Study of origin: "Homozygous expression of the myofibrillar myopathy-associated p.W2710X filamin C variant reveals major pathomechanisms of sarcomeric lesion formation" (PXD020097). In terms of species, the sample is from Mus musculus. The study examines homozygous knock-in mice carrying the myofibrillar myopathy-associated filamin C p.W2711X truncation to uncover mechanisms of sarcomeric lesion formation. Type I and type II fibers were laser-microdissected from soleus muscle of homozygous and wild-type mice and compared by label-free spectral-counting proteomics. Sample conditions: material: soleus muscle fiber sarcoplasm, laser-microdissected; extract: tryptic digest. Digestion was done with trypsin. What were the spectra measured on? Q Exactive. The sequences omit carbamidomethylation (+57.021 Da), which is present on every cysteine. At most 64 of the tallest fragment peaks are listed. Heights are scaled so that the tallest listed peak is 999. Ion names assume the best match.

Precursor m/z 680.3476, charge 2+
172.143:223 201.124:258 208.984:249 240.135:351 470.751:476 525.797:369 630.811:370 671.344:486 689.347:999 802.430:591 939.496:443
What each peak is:
b2+: 201.124
b3-H2O+: 240.135
y10++: 630.811
b6+: 671.344
y5+: 689.347
y6+: 802.430
y7+: 939.496
First choice: VTGYHLEQK(+27.99)EK [0.65]; else VTGYHLEQKEK(+27.99) [0.20]
Protein: Titin (Ttn, A2ASS6)
Protein positions: 26325-26335